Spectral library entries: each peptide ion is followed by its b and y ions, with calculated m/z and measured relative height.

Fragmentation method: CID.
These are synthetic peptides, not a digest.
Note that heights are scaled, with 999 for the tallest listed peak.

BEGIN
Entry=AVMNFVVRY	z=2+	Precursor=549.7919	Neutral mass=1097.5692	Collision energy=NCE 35
#m/e, Relative intensity, ion
171.11, 50, b2
182.08, 110, y1
302.15, 40, b3
338.18, 589, y2
399.22, 20, y6++
416.20, 60, b4
437.25, 380, y3
459.25, 999, b8++
464.74, 559, y7++
514.27, 20, y8++
536.32, 380, y4
563.26, 130, b5
662.33, 130, b6
683.39, 190, y5
761.40, 220, b7
797.43, 260, y6
917.50, 370, b8
928.47, 300, y7
END

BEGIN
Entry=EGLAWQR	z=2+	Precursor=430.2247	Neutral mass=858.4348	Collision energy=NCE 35
#m/e, Relative intensity, ion
175.12, 110, y1
187.07, 70, b2
280.65, 40, y4++
300.16, 60, b3
303.18, 799, y2
337.19, 999, y5++
365.70, 20, y6++
371.19, 340, b4
489.26, 869, y3
557.27, 30, b5
560.29, 320, y4
673.38, 110, y5
685.33, 20, b6
730.40, 150, y6
END

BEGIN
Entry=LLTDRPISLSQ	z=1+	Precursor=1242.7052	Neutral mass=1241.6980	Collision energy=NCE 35
#m/e, Relative intensity, ion
599.35, 140, b5
644.36, 80, y6
800.46, 999, y7
809.49, 30, b7
896.52, 30, b8
915.49, 30, y8
1009.60, 60, b9
1016.54, 50, y9
1096.64, 280, b10
1129.62, 30, y10
END

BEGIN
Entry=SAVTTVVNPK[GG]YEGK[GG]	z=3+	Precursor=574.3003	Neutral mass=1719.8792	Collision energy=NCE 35
#m/e, Relative intensity, ion
258.14, 100, b3
261.16, 20, y1
318.18, 40, y2
359.19, 60, b4
447.22, 40, y3
460.24, 30, b5
475.24, 140, y6++
532.26, 130, y7++
556.31, 40, b10++
559.31, 70, b6
581.80, 40, y8++
610.28, 80, y4
631.33, 140, y9++
658.38, 20, b7
681.85, 330, y10++
732.38, 999, y11++
772.42, 60, b8
781.91, 719, y12++
817.43, 10, y13++
949.47, 70, y6
1063.52, 30, y7
END

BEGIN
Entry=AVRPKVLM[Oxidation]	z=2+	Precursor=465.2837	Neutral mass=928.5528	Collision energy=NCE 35
#m/e, Relative intensity, ion
166.05, 517, y1
279.14, 413, y2
326.22, 69, b6++
327.21, 413, b3
378.21, 34, y3
380.23, 34, y6++
382.76, 551, b7++
424.27, 310, b4
429.77, 69, y7++
552.36, 344, b5
603.35, 310, y5
651.43, 827, b6
759.45, 69, y6
764.51, 999, b7
END

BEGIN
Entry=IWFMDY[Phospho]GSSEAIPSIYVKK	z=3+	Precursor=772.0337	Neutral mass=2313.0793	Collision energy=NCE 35
#m/e, Relative intensity, ion
300.17, 100, b2
417.76, 40, y7++
447.24, 40, b3
474.30, 10, y8++
537.34, 20, y4
689.88, 20, y13++
693.31, 10, b5
737.46, 10, y6
811.40, 50, y14++
834.51, 210, y7
868.91, 100, y15++
934.43, 310, y16++
947.59, 20, y8
1007.97, 999, y17++
1018.63, 20, y9
1080.39, 10, b8
1101.00, 70, y18++
1367.50, 30, b11
1480.59, 10, b12
END

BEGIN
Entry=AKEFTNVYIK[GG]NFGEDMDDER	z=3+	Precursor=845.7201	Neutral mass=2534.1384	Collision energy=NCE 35
#m/e, Relative intensity, ion
289.15, 30, b5++
304.16, 220, y2
329.18, 90, b3
333.13, 40, y5++
346.17, 20, b6++
390.65, 50, y6++
395.71, 50, b7++
419.19, 130, y3
455.17, 90, y7++
476.25, 90, b4
477.24, 20, b8++
483.68, 30, y8++
533.78, 60, b9++
534.22, 160, y4
557.21, 110, y9++
577.30, 110, b5
614.23, 120, y10++
654.85, 210, b10++
665.26, 210, y5
691.34, 50, b6
711.87, 270, b11++
735.30, 460, y11++
780.28, 569, y6
785.41, 400, b12++
790.41, 589, b7
791.84, 350, y12++
813.92, 969, b13++
873.38, 350, y13++
878.44, 40, b14++
909.33, 260, y7
922.91, 150, y14++
935.95, 200, b15++
953.47, 300, b8
966.35, 999, y8
979.93, 100, y15++
1001.47, 180, b16++
1030.45, 160, y16++
1058.99, 160, b17++
1066.56, 509, b9
1103.99, 330, y17++
1113.42, 350, y9
1116.50, 450, b18++
1168.51, 509, y18++
1181.02, 80, b19++
1227.46, 300, y10
1232.56, 40, y19++
1308.69, 70, b10
1422.74, 20, b11
1469.60, 110, y11
1569.81, 10, b12
1582.68, 10, y12
1745.74, 40, y13
END